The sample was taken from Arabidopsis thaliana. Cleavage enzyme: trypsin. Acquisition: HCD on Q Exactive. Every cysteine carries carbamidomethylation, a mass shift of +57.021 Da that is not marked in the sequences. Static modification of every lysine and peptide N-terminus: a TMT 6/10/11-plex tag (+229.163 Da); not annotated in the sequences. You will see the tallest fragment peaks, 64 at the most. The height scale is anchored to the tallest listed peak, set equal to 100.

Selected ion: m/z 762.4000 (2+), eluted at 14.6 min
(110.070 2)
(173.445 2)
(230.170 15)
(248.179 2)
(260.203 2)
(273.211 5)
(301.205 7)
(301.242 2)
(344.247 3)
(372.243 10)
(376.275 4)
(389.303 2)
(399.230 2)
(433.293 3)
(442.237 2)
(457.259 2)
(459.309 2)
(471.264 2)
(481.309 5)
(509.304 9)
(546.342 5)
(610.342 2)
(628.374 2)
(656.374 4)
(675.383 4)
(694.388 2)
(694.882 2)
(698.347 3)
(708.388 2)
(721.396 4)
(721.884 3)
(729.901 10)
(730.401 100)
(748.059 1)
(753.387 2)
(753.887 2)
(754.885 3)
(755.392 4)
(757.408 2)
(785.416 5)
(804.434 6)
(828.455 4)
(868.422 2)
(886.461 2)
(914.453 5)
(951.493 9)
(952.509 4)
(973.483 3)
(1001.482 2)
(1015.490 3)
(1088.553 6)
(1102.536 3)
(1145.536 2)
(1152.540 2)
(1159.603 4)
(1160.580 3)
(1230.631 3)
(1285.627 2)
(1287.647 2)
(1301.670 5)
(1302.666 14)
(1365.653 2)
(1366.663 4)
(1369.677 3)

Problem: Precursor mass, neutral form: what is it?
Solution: Neutral mass = 2 × (m/z − 1.00728) = 1522.785 Da.

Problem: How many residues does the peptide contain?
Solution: It has 9 residues.

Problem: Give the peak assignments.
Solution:
| m/z | ion |
|---|---|
| 110.070 | immonium H |
| 230.170 | tag ion |
| 273.211 | a1+ |
| 301.205 | b1+ |
| 344.247 | a2+ |
| 372.243 | b2+ |
| 376.275 | y1+ |
| 459.309 | y2-CH4SO+ |
| 481.309 | a3+ |
| 509.304 | b3+ |
| 546.342 | y3-CH4SO+ |
| 610.342 | y3+ |
| 628.374 | a4+ |
| 656.374 | b4+ |
| 675.383 | y4-CH4SO+ |
| 730.401 | precursor-CH4SO++ |
| 753.387 | precursor-H2O++ |
| 753.887 | precursor-NH3++ |
| 785.416 | b5+ |
| 868.422 | y5+ |
| 886.461 | a6+ |
| 914.453 | b6+ |
| 951.493 | y6-CH4SO+ |
| 973.483 | a7+ |
| 1001.482 | b7+ |
| 1015.490 | y6+ |
| 1088.553 | y7-CH4SO+ |
| 1152.540 | y7+ |

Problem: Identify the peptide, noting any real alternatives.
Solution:
  AAHFEESM[Oxidation]K - 99%

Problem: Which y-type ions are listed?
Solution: y1, y3, y5, y6 and y7.

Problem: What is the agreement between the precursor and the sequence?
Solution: Calculation gives m/z 762.4001, hence an error of -0.1 ppm.